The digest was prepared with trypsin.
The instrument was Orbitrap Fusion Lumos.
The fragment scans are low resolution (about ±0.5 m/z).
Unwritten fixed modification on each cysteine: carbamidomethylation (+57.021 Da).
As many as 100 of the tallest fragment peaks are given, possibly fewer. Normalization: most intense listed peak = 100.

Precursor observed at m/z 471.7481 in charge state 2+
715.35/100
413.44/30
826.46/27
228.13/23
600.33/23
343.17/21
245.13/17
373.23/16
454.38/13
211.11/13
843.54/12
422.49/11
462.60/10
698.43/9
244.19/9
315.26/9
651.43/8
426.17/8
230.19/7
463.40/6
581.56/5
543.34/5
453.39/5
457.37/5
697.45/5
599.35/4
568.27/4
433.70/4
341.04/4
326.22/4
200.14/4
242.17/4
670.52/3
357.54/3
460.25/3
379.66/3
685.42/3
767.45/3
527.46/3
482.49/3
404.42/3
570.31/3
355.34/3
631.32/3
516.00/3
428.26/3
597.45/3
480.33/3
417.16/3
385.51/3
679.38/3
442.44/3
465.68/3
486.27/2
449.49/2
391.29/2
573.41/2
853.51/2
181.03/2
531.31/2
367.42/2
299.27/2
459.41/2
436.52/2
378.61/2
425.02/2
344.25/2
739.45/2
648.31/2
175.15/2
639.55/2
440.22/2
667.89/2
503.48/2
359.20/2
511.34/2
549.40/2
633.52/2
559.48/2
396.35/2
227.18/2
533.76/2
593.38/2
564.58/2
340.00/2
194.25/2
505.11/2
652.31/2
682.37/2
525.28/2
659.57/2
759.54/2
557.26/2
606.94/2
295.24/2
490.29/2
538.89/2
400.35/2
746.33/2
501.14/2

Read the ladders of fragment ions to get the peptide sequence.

A precursor at m/z 471.7481 with charge 2+ means a neutral mass of 941.482 Da.

We read the y series from the C-terminus, starting from water plus a proton (19.018):
y2 245.13: +226.11 = a gap that fits E + P, or L/I + L/I (order open)
y3 373.23: +128.10 = K/Q
y4 486.27: +113.04 = L/I
y5 543.34: +57.07 = G
y6 600.33: +56.99 = G
y7 715.35: +115.02 = D
y8 843.54: +128.19 = K/Q
Intact peptide (MH+) less the final y ion: 98.95 = V

b-ion ladder, read starting at the N-terminus, from a single proton (1.007):
b2 228.13: +227.12 = a gap that fits A + R, or K/Q + V, or L/I + N (order open)
b3 343.17: +115.04 = D
b ion 570.31: +227.14 = a gap that fits A + R, or K/Q + V, or L/I + N (order open)
b ion 698.43: +128.12 = K/Q
Spacing between the final b ion and MH+ minus water: 226.05 = a gap that fits E + P, or L/I + L/I (order open)

So far the sequence reads V(K/Q)DGGL(K/Q)[226.11 Da], with masses in place of the unread parts. Each L may be isoleucine.

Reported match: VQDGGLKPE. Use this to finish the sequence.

Gap 226.11 -> PE (226.095)
Total: 941.482 Da calculated, 941.482 Da from the precursor.

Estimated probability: 99%
Explained peaks:
  200.14 a(2)
  211.11 b(2)-NH3
  228.13 b(2)
  245.13 y(2)
  315.26 a(3)
  326.22 b(3)-NH3
  343.17 b(3)
  373.23 y(3)
  413.44 y(8)-H2O++
  422.49 y(8)++
  440.22 b(5)-NH3
  462.60 precursor-H2O++
  486.27 y(4)
  543.34 y(5)
  570.31 b(6)
  600.33 y(6)
  698.43 b(7)
  715.35 y(7)
  826.46 y(8)-NH3
  843.54 y(8)